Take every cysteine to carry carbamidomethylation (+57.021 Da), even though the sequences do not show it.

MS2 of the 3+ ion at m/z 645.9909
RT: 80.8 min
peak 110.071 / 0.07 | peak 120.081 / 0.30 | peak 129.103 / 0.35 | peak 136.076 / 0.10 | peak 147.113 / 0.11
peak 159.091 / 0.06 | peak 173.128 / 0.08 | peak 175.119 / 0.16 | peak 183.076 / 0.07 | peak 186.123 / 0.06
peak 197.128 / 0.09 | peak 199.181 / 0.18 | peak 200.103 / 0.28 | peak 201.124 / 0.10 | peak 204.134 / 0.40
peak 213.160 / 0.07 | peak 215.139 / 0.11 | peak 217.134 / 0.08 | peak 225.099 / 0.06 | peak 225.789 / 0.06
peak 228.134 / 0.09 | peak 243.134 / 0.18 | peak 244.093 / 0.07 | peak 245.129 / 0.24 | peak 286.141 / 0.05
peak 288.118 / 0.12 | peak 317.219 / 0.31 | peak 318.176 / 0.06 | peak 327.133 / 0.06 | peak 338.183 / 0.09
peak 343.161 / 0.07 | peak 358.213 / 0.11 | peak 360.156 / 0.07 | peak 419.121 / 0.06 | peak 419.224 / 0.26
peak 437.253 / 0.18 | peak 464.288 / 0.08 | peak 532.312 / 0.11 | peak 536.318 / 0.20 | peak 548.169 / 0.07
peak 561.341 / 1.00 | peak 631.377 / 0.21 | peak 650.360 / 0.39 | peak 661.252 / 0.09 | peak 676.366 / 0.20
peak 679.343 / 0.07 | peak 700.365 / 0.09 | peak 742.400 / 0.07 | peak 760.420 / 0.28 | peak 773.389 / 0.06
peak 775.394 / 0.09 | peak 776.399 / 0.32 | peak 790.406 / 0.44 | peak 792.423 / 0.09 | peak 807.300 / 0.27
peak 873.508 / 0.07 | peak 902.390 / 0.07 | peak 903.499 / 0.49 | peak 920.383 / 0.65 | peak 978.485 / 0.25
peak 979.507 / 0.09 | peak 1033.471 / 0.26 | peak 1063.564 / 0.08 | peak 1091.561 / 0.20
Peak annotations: [(147.113, "y1"), (204.134, "y2"), (317.219, "y3"), (464.288, "y4"), (561.341, "y5"), (676.366, "y6"), (790.406, "y7"), (903.499, "y8"), (807.300, "b6"), (920.383, "b7"), (1033.471, "b8"), (129.103, "y1-H2O"), (186.123, "y2-H2O"), (773.389, "y7-NH3"), (215.139, "internal EL-CO"), (217.134, "internal PF-CO"), (228.134, "internal LN"), (243.134, "internal EL"), (245.129, "internal PF"), (327.133, "internal NDP"), (343.161, "internal LND"), (358.213, "internal PFL"), (360.156, "internal DPF"), (419.121, "internal ECE"), (548.169, "internal ECEE"), (120.081, "immonium F")]
Possible peptides: {"MKECEELILNDPFLGK": "99%"}
Error: +1.4 ppm
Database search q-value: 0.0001
Species: Solanum lycopersicum
Residues whose order the peaks leave open: M1-E6

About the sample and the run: Derived from Solanum lycopersicum. Conditions of this sample: strain: Micro-Tom; material: stamens from 10 mm floral buds. Enzyme: trypsin. Instrument | Q Exactive.